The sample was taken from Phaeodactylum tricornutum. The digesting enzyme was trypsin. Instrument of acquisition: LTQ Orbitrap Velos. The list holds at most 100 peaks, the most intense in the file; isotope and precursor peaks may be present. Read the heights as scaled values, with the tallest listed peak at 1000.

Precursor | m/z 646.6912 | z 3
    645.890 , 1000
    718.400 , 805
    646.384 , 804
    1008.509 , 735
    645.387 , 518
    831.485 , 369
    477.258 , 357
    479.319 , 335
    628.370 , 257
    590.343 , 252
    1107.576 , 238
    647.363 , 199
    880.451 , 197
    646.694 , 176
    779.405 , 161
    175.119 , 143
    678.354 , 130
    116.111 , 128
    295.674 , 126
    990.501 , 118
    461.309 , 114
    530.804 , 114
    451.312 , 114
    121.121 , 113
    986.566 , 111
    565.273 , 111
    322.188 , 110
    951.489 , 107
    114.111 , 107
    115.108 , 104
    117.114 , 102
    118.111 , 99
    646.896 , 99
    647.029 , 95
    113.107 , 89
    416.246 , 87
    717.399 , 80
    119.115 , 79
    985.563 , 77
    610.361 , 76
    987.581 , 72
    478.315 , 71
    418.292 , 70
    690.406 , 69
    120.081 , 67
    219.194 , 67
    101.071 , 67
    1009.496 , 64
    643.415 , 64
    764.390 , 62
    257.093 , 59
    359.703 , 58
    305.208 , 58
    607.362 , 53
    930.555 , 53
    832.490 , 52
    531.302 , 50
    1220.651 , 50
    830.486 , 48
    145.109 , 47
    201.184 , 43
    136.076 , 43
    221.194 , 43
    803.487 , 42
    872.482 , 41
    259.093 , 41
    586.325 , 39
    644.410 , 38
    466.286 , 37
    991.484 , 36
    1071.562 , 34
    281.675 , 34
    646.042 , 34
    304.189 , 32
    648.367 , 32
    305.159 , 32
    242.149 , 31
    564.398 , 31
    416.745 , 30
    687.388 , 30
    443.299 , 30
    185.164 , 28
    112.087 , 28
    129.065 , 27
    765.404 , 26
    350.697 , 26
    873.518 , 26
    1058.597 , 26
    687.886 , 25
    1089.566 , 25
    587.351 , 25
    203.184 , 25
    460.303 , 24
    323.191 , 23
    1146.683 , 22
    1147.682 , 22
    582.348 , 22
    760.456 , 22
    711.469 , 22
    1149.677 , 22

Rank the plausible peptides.
(itraq8)-GDLQLVGATTLNEFR
Confidence: confident

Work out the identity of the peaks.
718.400 b4, 1008.509 y9, 831.485 b5, 477.258 b2, 590.343 b3, 1107.576 y10, 647.363 parent 3+ iso2, 880.451 y7, 646.694 parent 3+, 779.405 y6, 175.119 y1, 678.354 y5, 116.111 reporter ion, 990.501 y9-H2O, 121.121 reporter ion, 565.273 y4, 322.188 y2, 951.489 y8, 114.111 reporter ion, 115.108 reporter ion, 117.114 reporter ion, 118.111 reporter ion, 647.029 parent 3+ iso1, 113.107 reporter ion, 119.115 reporter ion, 690.406 a4, 101.071 Imm-Q, 930.555 b6, 832.490 b5 iso1, 1220.651 y11, 803.487 a5, 991.484 y9-NH3, 305.159 y2-NH3, 242.149 internal-LQ, 112.087 Imm-R-NH3, 129.065 internal-GA, 1058.597 b8, 1089.566 y10-H2O, 323.191 y2 iso1

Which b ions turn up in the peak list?
b2, b3, b4, b5, b6 and b8.